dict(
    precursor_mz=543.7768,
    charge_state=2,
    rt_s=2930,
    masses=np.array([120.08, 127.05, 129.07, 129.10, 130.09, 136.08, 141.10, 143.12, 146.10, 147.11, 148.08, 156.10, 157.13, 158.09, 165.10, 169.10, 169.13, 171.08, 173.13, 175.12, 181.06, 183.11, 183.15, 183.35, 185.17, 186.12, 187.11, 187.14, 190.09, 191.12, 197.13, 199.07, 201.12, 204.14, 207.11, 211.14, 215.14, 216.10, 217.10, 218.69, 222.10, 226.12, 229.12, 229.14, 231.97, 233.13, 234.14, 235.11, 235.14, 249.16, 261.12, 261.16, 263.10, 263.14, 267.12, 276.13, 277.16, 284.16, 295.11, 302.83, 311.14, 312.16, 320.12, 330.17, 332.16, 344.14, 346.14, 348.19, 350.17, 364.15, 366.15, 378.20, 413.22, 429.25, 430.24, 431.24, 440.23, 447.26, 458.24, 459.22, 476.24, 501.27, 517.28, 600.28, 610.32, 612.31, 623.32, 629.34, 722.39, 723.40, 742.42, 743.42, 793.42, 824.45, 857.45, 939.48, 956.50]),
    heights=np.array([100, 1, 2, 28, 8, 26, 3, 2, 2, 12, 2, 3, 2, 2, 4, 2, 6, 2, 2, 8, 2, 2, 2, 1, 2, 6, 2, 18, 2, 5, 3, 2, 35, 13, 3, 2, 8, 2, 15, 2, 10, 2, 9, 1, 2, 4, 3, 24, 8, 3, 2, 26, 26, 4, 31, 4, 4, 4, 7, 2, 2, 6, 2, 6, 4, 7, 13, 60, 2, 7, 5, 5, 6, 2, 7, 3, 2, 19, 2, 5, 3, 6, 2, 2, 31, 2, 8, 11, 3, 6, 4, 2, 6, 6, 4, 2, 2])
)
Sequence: FDTIYVSGGK
Confidence in the match: high, 99%
Mods: none
Elemental formula: C50H75N11O16
Backbone bonds with an ion: 9 of 9
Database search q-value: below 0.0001
Protein: Cys-tRNA(Pro)/Cys-tRNA(Cys) deacylase (PMI2176, B4F1P4)
Taxon: Proteus mirabilis
Order not shown by the fragments: none
Fragment matches:
147.11	y(1)
204.14	y(2)
261.16	y(3)
348.19	y(4)
447.26	y(5)
610.32	y(6)
723.40	y(7)
824.45	y(8)
939.48	y(9)
263.10	b(2)
364.15	b(3)
129.10	y(1)-H2O
130.09	y(1)-NH3
186.12	y(2)-H2O
187.11	y(2)-NH3
429.25	y(5)-H2O
346.14	b(3)-H2O
459.22	b(4)-H2O
235.11	a(2)
187.14	internal TI-CO
197.13	internal TI-H2O
215.14	internal TI
249.16	internal IY-CO
277.16	internal IY
350.17	internal YVS
378.20	internal TIY
120.08	imm F
136.08	imm Y
Likely co-fragmented peptide: DIDIQAPSAR (2+), giving y(1) 175.12, b(2) 229.12, b(3) 344.14, y(4) 430.24, y(5) 501.27, y(6) 629.34, y(7) 742.42, y(8) 857.45

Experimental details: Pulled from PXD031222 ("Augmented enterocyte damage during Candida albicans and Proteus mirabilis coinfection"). The study's record names Candida albicans and Proteus mirabilis HI4320. The sample: strain: HI4320; medium: KBM cell culture medium; treatment: none (unconditioned medium); time: 5 h. Peptides were generated by digestion with trypsin. Instrument used: Q Exactive HF.